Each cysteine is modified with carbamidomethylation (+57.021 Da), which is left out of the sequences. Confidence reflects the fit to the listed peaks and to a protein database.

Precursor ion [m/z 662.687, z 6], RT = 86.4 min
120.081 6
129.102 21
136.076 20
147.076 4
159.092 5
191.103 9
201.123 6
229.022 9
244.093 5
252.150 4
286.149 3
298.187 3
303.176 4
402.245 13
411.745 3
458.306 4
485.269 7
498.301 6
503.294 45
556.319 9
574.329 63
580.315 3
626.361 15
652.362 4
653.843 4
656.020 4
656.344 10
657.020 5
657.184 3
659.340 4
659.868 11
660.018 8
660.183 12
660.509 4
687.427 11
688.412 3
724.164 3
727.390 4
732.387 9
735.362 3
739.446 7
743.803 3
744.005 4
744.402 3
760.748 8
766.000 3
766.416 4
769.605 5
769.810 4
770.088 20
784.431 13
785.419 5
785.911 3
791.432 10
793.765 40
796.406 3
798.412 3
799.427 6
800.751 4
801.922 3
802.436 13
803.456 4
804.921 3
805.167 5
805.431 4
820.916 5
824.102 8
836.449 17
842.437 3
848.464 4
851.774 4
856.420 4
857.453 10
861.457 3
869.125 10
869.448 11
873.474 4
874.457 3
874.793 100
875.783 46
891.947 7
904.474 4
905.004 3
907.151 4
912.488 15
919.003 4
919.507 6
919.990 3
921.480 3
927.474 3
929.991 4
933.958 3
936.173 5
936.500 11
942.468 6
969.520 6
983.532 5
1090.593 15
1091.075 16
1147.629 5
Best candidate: KEVGKDVSDEKLRDYIWNTLNSGRVVPGYGHAVLR (uncertain, 60%)
Observed mass: 3970.078 Da
Explained peaks:
y4 458.31
y5++ 298.19
y9 969.52
y9++ 485.27
y15++ 791.43
y24+++ 919.51
y7-NH3 798.41
b12-NH3++ 656.34
b16-NH3++ 929.99
imm. Y 136.08
imm. W 159.09

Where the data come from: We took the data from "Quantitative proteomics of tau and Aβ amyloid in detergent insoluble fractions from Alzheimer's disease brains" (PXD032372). Organism: Homo sapiens. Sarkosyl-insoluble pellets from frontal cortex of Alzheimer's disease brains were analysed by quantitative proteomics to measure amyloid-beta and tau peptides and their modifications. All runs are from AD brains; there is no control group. Experimental condition: material: frontal cortex; clinical group: Alzheimer's disease. Protein digestion was performed with Lys-N. The mass spectrometer used was Orbitrap Eclipse, with HCD as the fragmentation method.